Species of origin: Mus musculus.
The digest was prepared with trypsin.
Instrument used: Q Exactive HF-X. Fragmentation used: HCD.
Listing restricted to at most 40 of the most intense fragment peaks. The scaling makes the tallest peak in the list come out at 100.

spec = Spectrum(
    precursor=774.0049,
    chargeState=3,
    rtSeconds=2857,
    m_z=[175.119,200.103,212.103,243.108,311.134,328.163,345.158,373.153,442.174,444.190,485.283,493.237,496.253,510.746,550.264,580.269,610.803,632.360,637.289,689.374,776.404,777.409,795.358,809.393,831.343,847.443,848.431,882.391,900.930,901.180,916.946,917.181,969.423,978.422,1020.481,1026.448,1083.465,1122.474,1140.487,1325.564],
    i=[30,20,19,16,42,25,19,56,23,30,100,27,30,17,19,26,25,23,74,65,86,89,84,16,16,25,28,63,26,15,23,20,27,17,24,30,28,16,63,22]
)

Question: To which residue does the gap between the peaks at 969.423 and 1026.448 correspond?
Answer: Observed difference: 57.025. Matching residue: glycine (G). Residue mass: 57.021.

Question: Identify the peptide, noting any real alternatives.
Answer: QAQMFQNFGGAGGGSSGTGSSSSGR
Chance of being right: 99%

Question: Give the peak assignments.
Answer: 175.119 = y_1; 493.237 = y_5; 580.269 = y_6; 637.289 = y_7; 795.358 = y_9; 882.391 = y_10; 969.423 = y_11; 1026.448 = y_12; 1083.465 = y_13; 1140.487 = y_14; 1325.564 = y_17; 200.103 = b_2; 328.163 = b_3; 1122.474 = y_14-H2O; 311.134 = b_3-NH3; 442.174 = b_4-NH3; 831.343 = b_7-NH3; 978.422 = b_8-NH3; 243.108 = int QN

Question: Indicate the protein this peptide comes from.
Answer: Transcription factor 20 (Tcf20, Q9EPQ8), residues 34 to 58.

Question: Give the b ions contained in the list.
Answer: b2 and b3.